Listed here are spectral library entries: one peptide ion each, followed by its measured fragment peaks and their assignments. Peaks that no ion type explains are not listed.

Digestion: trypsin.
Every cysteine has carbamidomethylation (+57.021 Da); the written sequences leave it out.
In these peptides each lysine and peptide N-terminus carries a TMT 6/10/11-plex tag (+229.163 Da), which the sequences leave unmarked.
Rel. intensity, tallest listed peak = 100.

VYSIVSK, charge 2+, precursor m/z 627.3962
136.074 ... 6 <immonium Y>
230.169 ... 100 <whole tag>
301.242 ... 8 <a1>
329.238 ... 15 <b1>
376.271 ... 2 <y1>
463.304 ... 17 <y2>
464.314 ... 3 <a2>
492.297 ... 10 <b2>
562.374 ... 17 <y3>
579.331 ... 13 <b3>
618.387 ... 6 <p-H2O++>
664.418 ... 8 <a4>
675.461 ... 6 <y4>
692.411 ... 16 <b4>
762.487 ... 14 <y5>
791.483 ... 16 <b5>
878.524 ... 7 <b6>
925.552 ... 27 <y6>
Certainty: 0.99